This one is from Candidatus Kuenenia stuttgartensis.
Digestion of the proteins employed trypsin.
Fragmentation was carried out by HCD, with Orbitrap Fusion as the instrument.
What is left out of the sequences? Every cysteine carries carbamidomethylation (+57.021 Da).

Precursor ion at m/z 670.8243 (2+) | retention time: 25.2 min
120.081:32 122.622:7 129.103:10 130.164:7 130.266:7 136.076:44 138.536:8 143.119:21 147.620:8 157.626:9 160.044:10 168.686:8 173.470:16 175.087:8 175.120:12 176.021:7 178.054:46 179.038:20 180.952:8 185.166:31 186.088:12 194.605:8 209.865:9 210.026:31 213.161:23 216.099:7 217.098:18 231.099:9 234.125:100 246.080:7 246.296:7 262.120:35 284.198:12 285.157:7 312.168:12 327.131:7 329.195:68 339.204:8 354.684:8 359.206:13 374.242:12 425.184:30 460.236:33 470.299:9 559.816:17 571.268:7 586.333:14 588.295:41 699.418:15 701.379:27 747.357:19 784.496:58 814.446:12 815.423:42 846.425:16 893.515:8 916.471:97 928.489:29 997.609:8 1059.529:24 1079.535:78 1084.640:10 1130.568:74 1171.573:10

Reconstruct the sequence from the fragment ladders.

For the precursor at m/z 670.8243 in charge state 2+, the neutral mass is 1339.634 Da.

From a start of water plus a proton (19.018), the y ions read from the C-terminal end:
y1 175.120: +156.102 = R
y3 329.195: +154.075 = a gap that may be G + P (this step gives no order)
y4 460.236: +131.041 = M
y5 588.295: +128.059 = Q
y6 701.379: +113.084 = L/I
y7 815.423: +114.044 = N
y8 916.471: +101.048 = T
y9 1079.535: +163.064 = Y
Spacing between the final y ion and MH+: 261.11 = a gap that may be F + N (this step gives no order)

b ions: N-terminus first, starting mass one proton (1.007):
b2 262.120: +261.113 = a gap that may be F + N (this step gives no order)
b3 425.184: +163.064 = Y

What the steps support is <261.113>YTNLQM<154.075>R; they leave the rest open. Mass does not tell L from I, so L stands for either.

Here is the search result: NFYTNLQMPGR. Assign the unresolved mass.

261.113 = NF (calculated 261.111)
154.075 = PG (calculated 154.074)
Whole peptide: calculated 1339.634 Da, measured 1339.634.

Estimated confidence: high
Annotated peaks: 120.081 -> immonium F, 136.076 -> immonium Y, 175.120 -> y1, 216.099 -> TN internal, 234.125 -> a2, 262.120 -> b2, 312.168 -> y3-17, 329.195 -> y3, 425.184 -> b3, 460.236 -> y4, 571.268 -> y5-17, 588.295 -> y5, 701.379 -> y6, 815.423 -> y7, 916.471 -> y8, 1079.535 -> y9